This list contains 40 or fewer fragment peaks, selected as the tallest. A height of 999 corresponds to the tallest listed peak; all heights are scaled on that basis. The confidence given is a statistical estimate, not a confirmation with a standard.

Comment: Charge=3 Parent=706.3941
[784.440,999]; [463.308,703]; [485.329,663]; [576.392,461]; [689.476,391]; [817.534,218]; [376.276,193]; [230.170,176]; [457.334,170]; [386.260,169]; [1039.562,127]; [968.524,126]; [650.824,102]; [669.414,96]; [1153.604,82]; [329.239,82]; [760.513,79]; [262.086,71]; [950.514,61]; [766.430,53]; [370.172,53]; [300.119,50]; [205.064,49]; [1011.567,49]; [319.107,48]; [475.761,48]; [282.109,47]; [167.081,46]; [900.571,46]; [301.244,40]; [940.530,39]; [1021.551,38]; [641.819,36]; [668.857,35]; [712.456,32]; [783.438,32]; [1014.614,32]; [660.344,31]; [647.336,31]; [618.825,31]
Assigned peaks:
| m/z | ion |
|---|---|
| 376.276 | y1 |
| 463.308 | y2 |
| 576.392 | y3 |
| 689.476 | y4 |
| 760.513 | y5 |
| 817.534 | y6 |
| 329.239 | b1 |
| 386.260 | b2 |
| 485.329 | b3 |
| 669.414 | b5 |
| 784.440 | b6 |
| 968.524 | b8 |
| 1039.562 | b9 |
| 1153.604 | b10 |
| 900.571 | y7-CH4SO |
| 1014.614 | y8-CH4SO |
| 766.430 | b6-H2O |
| 950.514 | b8-H2O |
| 1021.551 | b9-H2O |
| 301.244 | a1 |
| 457.334 | a3 |
| 940.530 | a8 |
| 1011.567 | a9 |
| 205.064 | internal-M(ox)G |
| 262.086 | internal-NM(ox) |
| 282.109 | internal-PSD-H2O |
| 300.119 | internal-PSD |
| 319.107 | internal-NM(ox)G |
| 370.172 | internal-PSAN |
| 230.170 | intact tag |
Likeliest peptide: (tmt)-VGVPSDPSANM(ox)GALISK(tmt) [very high]
Formula: C86[13C]8H159N21[15N]2O29S
Theoretical neutral mass: 2116.1604 Da
Precursor mass error: +0.0 ppm
Explained intensity: 93%
Bond coverage: 14 of 16
Protein's organism: Mus musculus
Stretches of unproven order: P4-S5, P7-S8

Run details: Species of origin: Mus musculus. Experimental condition: run type: fraction series; material: liver; genotype: Hlcs floxed; time: 24 h fasted; tmt mix: eGFP-injected control and iCre-injected Hlcs liver knockout; fraction: 6. Protein cleavage by trypsin. Setup: Orbitrap Fusion Lumos, HCD.